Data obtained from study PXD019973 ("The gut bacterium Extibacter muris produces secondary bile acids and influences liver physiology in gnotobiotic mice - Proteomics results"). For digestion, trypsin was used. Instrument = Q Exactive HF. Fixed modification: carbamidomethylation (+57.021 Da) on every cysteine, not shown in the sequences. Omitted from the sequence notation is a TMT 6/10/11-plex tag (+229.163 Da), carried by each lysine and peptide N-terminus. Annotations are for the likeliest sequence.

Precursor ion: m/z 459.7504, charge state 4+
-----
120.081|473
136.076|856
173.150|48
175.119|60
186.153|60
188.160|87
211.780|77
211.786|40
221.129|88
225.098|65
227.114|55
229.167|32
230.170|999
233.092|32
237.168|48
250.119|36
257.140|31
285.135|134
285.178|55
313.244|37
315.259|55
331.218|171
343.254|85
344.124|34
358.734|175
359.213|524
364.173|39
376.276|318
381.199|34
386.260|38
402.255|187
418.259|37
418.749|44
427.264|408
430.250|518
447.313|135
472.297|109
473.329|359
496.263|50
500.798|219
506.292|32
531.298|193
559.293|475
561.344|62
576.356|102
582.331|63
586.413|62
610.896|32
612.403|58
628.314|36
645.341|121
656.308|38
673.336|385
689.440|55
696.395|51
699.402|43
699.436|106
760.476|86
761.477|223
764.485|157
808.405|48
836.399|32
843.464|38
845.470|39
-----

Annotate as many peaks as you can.
y(1) +K (376.28); y(2) +P (473.33); y(2)(2+) (237.17); y(4)(2+) +SR (358.73); y(5)(2+) +H (427.26); y(5)(3+) (285.18); y(6)(2+) +F (500.80); y(7)(2+) +Y (582.33); b(1) +E (359.21); b(2) +A (430.25); b(3) +E (559.29); b(4) +N (673.34); b(5) +Y (836.40); y(3)-NH3 (612.40); y(4)-NH3 (699.44); y(5)-H2O(2+) (418.26); y(5)-NH3(2+) (418.75); b(4)-NH3 (656.31); a(1) (331.22); a(2) (402.26); a(3) (531.30); a(4) (645.34); a(5) (808.41); internal HS (225.10); internal FH-CO (257.14); internal FH (285.14); internal HSR (381.20); imm F (120.08); imm Y (136.08); whole tag (230.17)

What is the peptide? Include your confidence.
EAENYFHSRPK - near certain, 99%

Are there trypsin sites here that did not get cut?
None were missed.

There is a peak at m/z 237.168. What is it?
The signal at m/z 237.168 corresponds to y(2)(2+), namely the last 2 residues (PK), charge 2+.